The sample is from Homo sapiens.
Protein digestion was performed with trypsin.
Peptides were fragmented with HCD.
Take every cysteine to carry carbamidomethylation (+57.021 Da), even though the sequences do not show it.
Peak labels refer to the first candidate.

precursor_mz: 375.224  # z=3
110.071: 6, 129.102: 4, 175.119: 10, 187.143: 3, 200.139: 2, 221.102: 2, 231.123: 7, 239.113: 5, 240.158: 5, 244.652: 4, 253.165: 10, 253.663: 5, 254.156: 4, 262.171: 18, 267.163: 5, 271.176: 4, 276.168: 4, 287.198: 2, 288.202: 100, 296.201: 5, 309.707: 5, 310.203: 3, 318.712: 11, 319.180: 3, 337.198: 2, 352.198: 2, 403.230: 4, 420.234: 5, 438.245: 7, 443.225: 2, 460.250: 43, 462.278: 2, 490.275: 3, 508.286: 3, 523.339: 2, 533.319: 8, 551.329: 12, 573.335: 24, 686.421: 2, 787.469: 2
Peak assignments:
| m/z | ion |
|---|---|
| 175.119 | y1 +R |
| 288.202 | y2 +I |
| 403.230 | y3 +D |
| 460.250 | y4 +G |
| 573.335 | y5 +I |
| 686.421 | y6 +L |
| 787.469 | y7 +T |
| 200.139 | b2 +AK |
| 337.198 | b3 +H |
| 438.245 | b4 +T |
| 551.329 | b5 +L |
| 276.168 | b5++ |
| 271.176 | y2-NH3 |
| 443.225 | y4-NH3 |
| 420.234 | b4-H2O |
| 533.319 | b5-H2O |
| 267.163 | b5-H2O++ |
| 221.102 | int. HT-H2O |
| 239.113 | int. HT |
| 352.198 | int. HTL |
| 110.071 | immonium H |
Rank 1: AKHTLIGDIR, confident, 99%
Modified residues: none; Chemical formula: C49H86N16O14; Intensity explained: 72%; Species: Homo sapiens